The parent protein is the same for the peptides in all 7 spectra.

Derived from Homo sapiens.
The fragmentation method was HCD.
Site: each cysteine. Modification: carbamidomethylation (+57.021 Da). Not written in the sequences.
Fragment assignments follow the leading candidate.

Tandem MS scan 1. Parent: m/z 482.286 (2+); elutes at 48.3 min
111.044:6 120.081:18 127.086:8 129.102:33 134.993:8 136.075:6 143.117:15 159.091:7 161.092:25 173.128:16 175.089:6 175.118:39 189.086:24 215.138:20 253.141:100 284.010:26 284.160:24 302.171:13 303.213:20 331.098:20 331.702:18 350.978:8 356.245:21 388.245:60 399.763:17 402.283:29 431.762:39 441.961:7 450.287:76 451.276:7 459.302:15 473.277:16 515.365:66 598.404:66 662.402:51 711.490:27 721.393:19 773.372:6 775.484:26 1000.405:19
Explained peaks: 175.12 y1, 303.21 y2, 402.28 y3, 515.37 y4, 662.40 y5, 331.70 y5^2, 775.48 y6, 388.25 y6^2, 431.76 y7^2, 189.09 b2, 302.17 b3, 598.40 y5-CH4SO, 711.49 y6-CH4SO, 356.25 y6-CH4SO^2, 399.76 y7-CH4SO^2, 284.16 b3-H2O, 161.09 a2, 450.29 p-CH4SO^2, 473.28 p-H2O^2
Matches:
1. TSLM(ox)LVKR (high)

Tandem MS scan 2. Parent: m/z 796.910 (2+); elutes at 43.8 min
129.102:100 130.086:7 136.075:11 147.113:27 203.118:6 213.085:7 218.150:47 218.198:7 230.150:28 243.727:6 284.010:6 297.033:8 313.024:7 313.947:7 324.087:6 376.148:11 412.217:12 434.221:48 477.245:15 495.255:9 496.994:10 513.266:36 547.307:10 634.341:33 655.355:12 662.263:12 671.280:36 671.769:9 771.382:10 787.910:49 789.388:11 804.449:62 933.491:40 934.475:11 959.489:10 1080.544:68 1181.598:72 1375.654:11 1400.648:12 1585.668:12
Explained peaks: 147.11 y1, 218.15 y2, 434.22 y4, 547.31 y5, 634.34 y6, 804.45 y8, 933.49 y9, 1080.54 y10, 1181.60 y11, 789.39 b6, 959.49 b8, 129.10 y1-H2O, 130.09 y1-NH3, 771.38 b6-H2O, 787.91 p-H2O^2
Matches:
1. (ac)-VNRTFEGLSLSEAK (fairly high)

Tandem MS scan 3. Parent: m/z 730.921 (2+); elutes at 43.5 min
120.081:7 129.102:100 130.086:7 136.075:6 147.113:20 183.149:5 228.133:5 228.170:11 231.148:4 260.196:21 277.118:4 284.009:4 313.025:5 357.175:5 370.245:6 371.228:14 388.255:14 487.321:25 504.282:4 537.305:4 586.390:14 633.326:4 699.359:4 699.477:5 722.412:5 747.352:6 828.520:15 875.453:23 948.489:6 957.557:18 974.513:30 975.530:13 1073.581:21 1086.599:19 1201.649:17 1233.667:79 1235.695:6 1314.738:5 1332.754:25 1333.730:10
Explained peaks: 147.11 y1, 260.20 y2, 388.26 y3, 487.32 y4, 586.39 y5, 699.48 y6, 828.52 y7, 957.56 y8, 1086.60 y9, 1233.67 y10, 1332.75 y11, 228.17 b2, 504.28 b4, 633.33 b5, 875.45 b7, 974.51 b8, 1073.58 b9, 537.31 b9^2, 1201.65 b10, 1314.74 b11, 129.10 y1-H2O, 130.09 y1-NH3, 370.25 y3-H2O, 371.23 y3-NH3, 722.41 p-NH3^2, 228.13 VQ internal, 277.12 FE internal, 120.08 immonium F
Matches:
1. KVFEEEIVVQIK (high)

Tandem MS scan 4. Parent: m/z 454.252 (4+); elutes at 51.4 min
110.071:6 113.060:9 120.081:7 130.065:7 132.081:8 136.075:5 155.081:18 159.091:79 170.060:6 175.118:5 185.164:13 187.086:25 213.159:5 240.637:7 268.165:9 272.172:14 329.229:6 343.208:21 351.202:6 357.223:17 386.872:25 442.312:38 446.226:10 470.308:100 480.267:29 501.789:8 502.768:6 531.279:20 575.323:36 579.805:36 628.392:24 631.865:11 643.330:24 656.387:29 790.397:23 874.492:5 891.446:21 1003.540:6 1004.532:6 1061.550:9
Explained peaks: 175.12 y1, 272.17 y2, 343.21 y3, 480.27 y4, 240.64 y4^2, 643.33 y5, 790.40 y6, 891.45 y7, 446.23 y7^2, 1004.53 y8, 502.77 y8^2, 1061.55 y9, 531.28 y9^2, 579.81 y10^2, 386.87 y10^3, 357.22 b3, 470.31 b4, 656.39 b5, 329.23 a3, 442.31 a4, 628.39 a5, 155.08 PG internal, 268.17 PGL internal, 110.07 immonium H, 120.08 immonium F, 136.08 immonium Y, 159.09 immonium W
Matches:
1. RSLLWPGLTFYHAPR (high)

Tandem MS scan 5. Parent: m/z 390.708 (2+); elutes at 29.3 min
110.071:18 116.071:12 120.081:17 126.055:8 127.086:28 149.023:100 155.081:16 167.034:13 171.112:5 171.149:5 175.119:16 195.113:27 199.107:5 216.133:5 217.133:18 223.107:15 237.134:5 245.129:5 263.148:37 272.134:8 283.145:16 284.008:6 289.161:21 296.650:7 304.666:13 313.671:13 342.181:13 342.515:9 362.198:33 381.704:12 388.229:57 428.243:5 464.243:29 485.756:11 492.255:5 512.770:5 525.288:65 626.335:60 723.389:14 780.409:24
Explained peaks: 175.12 y1, 289.16 y2, 388.23 y3, 525.29 y4, 263.15 y4^2, 626.34 y5, 313.67 y5^2, 723.39 y6, 362.20 y6^2, 155.08 b2, 492.26 b5, 272.13 y2-NH3, 304.67 y5-H2O^2, 127.09 a2, 381.70 p-H2O^2, 780.41 p, 171.11 PT-CO internal, 199.11 PT internal, 237.13 HV internal, 110.07 immonium H
Matches:
1. GPTHVNR (high)

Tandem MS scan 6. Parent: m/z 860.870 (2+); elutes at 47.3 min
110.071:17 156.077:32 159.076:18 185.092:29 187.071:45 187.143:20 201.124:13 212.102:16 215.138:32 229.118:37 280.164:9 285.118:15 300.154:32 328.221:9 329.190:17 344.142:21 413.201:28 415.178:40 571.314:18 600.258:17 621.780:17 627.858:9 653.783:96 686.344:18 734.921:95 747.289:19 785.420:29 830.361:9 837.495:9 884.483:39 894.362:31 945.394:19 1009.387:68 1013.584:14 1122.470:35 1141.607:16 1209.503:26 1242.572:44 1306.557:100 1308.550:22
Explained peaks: 156.08 y1, 285.12 y2, 600.26 y5, 747.29 y6, 894.36 y7, 1009.39 y8, 1122.47 y9, 1209.50 y10, 1306.56 y11, 653.78 y11^2, 187.07 b2, 300.15 b3, 415.18 b4, 830.36 y7-CH4SO, 945.39 y8-CH4SO, 621.78 y11-CH4SO^2, 159.08 a2, 185.09 PS internal, 201.12 SL internal, 229.12 DL internal, 344.14 DLD internal, 413.20 LDPS internal, 110.07 immonium H
Matches:
1. ADLDPSLDFM(ox)DSLEH (high)

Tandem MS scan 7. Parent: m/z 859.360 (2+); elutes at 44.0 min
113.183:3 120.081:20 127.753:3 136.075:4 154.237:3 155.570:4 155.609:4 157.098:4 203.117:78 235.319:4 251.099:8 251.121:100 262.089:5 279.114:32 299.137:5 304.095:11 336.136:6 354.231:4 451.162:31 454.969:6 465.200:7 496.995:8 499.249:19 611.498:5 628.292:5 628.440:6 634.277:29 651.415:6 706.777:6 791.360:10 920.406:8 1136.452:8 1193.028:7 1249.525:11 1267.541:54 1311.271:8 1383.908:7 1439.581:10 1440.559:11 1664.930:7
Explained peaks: 499.25 y4, 628.29 y5, 791.36 y6, 920.41 y7, 1267.54 y10, 634.28 y10^2, 1439.58 y12, 279.11 b2, 336.14 b3, 451.16 b4, 1249.53 y10-H2O, 251.12 a2, 251.10 SY internal, 304.10 MGD internal, 120.08 immonium F, 136.08 immonium Y
Matches:
1. FMGDPSYEYEHTEL (fairly high)

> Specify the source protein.
Radial spoke head protein 9 homolog (RSPH9, Q9H1X1).

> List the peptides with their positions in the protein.
TSLMLVKR (30-37), FMGDPSYEYEHTEL (103-116), KVFEEEIVVQIK (124-135), GPTHVNR (165-171), VNRTFEGLSLSEAK (169-182), ADLDPSLDFMDSLEH (205-219), RSLLWPGLTFYHAPR (240-254).

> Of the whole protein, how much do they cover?
The protein has 276 residues and they cover 82 of them (30%).